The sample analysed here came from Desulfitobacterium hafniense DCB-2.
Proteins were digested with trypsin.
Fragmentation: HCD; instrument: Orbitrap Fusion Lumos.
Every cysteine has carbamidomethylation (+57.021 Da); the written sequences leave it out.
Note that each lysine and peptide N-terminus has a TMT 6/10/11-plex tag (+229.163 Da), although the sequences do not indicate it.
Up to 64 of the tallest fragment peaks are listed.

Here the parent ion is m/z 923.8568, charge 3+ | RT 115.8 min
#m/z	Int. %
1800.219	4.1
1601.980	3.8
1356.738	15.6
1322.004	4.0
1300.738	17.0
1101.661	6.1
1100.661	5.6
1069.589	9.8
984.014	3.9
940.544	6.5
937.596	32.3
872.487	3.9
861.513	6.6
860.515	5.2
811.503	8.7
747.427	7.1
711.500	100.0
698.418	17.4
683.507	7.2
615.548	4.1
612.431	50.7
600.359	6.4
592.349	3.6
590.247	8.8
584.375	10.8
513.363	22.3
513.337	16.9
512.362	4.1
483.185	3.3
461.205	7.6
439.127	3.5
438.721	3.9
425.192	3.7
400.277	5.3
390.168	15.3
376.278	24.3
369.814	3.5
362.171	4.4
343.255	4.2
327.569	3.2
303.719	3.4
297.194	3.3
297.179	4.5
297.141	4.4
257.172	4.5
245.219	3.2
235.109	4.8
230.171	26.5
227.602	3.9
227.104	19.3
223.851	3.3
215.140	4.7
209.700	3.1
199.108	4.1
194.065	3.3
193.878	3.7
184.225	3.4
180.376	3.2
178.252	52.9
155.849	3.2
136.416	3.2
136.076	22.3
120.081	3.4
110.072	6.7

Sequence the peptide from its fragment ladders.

In neutral form, the 3+ precursor at m/z 923.8568 has a mass of 2768.549 Da.

y-ion ladder, read starting at the C-terminus, from H2O plus a proton (19.018):
y1 376.278: +357.260 = K(+229.16)
y2 513.337: +137.059 = H
y3 584.375: +71.038 = A
y4 698.418: +114.043 = N
y5 811.503: +113.085 = L/I
y6 940.544: +129.041 = E
y7 1069.589: +129.045 = E
y 1356.738: +287.149 = a gap that fits M + R (order open)
Subtracting the last y ion from MH+: 1412.82 = an unassigned stretch

Take a proton (1.007) as the start and read the b series from the N-terminus:
b1 343.255: +342.248 = L/I with the terminal +229.16
b2 400.277: +57.022 = G
b3 513.363: +113.086 = L/I
b4 612.431: +99.068 = V
b5 711.500: +99.069 = V
b7 937.596: +226.096 = a gap that fits E + P (order open)
b8 1100.661: +163.065 = Y
b10 1300.738: +200.077 = a gap that fits A + E (order open)

From b 1300.738, y 1356.738 and the neutral mass: 113.09 = L/I

Reading, N- to C-terminus: LGLVV<226.096>Y<200.077>L<287.149>EELNAHK (unresolved stretches are given as masses). Leu and Ile weigh the same, so both are written L.

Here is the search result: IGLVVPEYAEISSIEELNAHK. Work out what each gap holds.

Gap 226.096 -> PE (226.095)
Gap 200.077 -> AE (200.080)
Gap 287.149 -> SSI (287.148)
Total: 2768.537 Da calculated, 2768.549 Da from the precursor.

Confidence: 99%
Peak annotations: b5 711.50 | b4 612.43 | b7 937.60 | whole tag 230.17 | y1 376.28 | b3 513.36 | Y immonium 136.08 | int. PE 227.10 | y4 698.42 | b10 1300.74 | y2 513.34 | y10 1356.74 | int. PEY 390.17 | y3 584.38 | y7 1069.59 | int. PEYAE 590.25 | y5 811.50 | int. PEYA 461.21 | a5 683.51 | H immonium 110.07 | y6 940.54 | b8 13C 1101.66 | b8 1100.66 | b2 400.28 | int. YA 235.11 | y2²⁺ 257.17 | b1 343.26 | int. PE-CO 199.11